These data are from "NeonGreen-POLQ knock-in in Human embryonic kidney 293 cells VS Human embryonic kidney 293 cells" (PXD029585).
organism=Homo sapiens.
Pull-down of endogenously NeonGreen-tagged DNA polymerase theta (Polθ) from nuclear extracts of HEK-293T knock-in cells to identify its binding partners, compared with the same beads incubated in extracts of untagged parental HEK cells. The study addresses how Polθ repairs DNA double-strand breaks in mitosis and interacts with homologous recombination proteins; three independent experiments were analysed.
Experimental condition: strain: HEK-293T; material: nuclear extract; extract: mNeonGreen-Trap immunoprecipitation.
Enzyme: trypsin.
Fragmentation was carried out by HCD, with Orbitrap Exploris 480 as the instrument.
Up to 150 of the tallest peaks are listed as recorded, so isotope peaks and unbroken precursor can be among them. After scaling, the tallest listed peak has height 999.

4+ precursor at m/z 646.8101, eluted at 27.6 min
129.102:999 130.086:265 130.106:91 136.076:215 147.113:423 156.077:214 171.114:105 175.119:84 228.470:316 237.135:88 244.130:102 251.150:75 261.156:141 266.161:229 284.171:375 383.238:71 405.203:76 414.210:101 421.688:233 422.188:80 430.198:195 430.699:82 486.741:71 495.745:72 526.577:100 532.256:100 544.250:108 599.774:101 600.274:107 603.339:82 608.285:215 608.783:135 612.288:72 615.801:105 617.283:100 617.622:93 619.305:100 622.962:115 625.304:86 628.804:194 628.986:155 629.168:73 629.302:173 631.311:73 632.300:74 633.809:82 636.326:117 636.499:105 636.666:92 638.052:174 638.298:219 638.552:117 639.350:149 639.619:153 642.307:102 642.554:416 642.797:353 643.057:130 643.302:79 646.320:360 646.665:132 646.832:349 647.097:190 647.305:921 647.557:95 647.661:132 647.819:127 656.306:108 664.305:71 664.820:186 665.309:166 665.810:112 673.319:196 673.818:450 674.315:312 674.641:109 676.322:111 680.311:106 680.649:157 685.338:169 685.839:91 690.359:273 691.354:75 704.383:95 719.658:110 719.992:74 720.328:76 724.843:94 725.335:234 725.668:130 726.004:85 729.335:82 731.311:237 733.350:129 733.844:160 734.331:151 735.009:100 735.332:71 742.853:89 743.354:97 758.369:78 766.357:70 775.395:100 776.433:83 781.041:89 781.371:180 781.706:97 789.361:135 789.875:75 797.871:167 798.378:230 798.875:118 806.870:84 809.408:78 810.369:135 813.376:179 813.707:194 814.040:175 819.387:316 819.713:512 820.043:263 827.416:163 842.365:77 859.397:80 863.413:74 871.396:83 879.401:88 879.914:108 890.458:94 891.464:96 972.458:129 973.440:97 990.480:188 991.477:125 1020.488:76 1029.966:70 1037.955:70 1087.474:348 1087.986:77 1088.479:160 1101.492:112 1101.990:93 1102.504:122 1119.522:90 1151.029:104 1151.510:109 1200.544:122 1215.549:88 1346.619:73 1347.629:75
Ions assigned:
y1 +K 147.113
y2 +H 284.171
y3 +V 383.238
y6 +SGY 690.359
y7 +H 827.416
y7^2+ 414.210
y8 +Y 990.480
y8^2+ 495.745
y9 +E 1119.522
y10^2+ +H 628.804
y11^2+ +L 685.338
y12^2+ +D 742.853
y13^2+ +Q 806.870
y14^2+ +I 863.413
y19^3+ 781.041
y20^3+ +D 819.387
b2 +KD 244.130
b7 859.397
b7^2+ 430.198
b8 +I 972.458
b8^2+ 486.741
b10 +QD 1215.549
b10^2+ 608.285
b11^2+ +L 664.820
b12^2+ +H 733.350
b13^2+ +E 797.871
b13^3+ 532.256
b14^2+ +Y 879.401
b15^3+ +H 632.300
b17^3+ +SG 680.311
b18^2+ +Y 1101.492
b19^2+ +V 1151.029
b20^3+ +H 813.376
y1-18 129.102
y1-17 130.086
y2-18 266.161
y6-17 673.319
y7-18 809.408
y7-18^2+ 405.203
y8-17 973.440
y11-18^2+ 676.322
y12-18^2+ 733.844
y12-17^2+ 734.331
y13-17^2+ 798.378
b7-17 842.365
b7-17^2+ 421.688
b10-17^2+ 599.774
b11-17^2+ 656.306
b12-17^2+ 724.843
b13-17^2+ 789.361
parent-18^4+ 642.307
parent-17^4+ 642.554
int. VH 237.135
int. LH 251.150
immonium Y 136.076
y1-18 M+1 130.106
b7-17^2+ M+1 422.188
b7^2+ M+1 430.699
b10-17^2+ M+1 600.274
b10^2+ M+1 608.783
y10^2+ M+1 629.302
b17^3+ M+1 680.649
y11^2+ M+1 685.839
y12^2+ M+1 743.354
y19^3+ M+1 781.371
y19^3+ M+2 781.706
y13-17^2+ M+1 798.875
b20^3+ M+1 813.707
b20^3+ M+2 814.040
y8 M+1 991.477
b18^2+ M+1 1101.990
Likeliest peptide: KDTERNDIQDLHEYHSGYVHK (prob. 0.99)
Formula: C111H166N34O38 | Calculated monoisotopic mass: 2583.2102 Da | Source protein: Probable helicase senataxin (SETX, Q7Z333) | Organism: Homo sapiens | Observed mass: 2583.211 Da